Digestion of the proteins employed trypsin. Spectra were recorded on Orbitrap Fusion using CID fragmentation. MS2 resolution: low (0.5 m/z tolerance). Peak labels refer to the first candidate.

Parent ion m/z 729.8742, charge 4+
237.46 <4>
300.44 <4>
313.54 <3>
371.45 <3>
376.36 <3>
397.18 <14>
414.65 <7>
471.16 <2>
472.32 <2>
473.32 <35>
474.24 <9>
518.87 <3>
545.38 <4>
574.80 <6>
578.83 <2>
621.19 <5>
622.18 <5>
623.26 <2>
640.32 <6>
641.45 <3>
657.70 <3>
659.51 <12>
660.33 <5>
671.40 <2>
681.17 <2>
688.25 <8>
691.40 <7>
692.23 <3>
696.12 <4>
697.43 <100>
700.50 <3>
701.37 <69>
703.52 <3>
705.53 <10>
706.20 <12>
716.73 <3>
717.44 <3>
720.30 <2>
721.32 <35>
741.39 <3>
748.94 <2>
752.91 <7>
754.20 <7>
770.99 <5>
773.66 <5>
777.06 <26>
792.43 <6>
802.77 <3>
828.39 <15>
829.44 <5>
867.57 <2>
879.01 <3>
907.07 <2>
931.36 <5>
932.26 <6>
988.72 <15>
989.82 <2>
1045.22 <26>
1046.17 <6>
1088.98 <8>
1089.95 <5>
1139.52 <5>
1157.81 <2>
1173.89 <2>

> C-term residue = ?
Lysine [K].

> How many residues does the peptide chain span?
22 residues long.

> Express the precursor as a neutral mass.
The calculation (m/z − 1.00728) × 4 returns 2915.468 Da.

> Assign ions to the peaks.
  376.36 y1+
  473.32 y2+
  640.32 y3+
  741.39 y4+
  828.39 y5+
  688.25 b11++
  988.72 b16++
  1045.22 b17++
  1088.98 b18++
  1173.89 b20-H3PO4++
  705.53 parent-H3PO4++++
  474.24 y2+ 13C
  641.45 y3+ 13C
  829.44 y5+ 13C

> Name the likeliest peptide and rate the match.
(+229.16)-PGSSQLVHIPEETQENISTS(+79.97)PK(+229.16)
Conf.: good

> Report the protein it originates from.
Phospholipid phosphatase-related protein type 4 (Plppr4, Q7TME0), residues 530 to 551.

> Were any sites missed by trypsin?
No missed cleavages.

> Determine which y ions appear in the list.
y1, y2, y3, y4 and y5.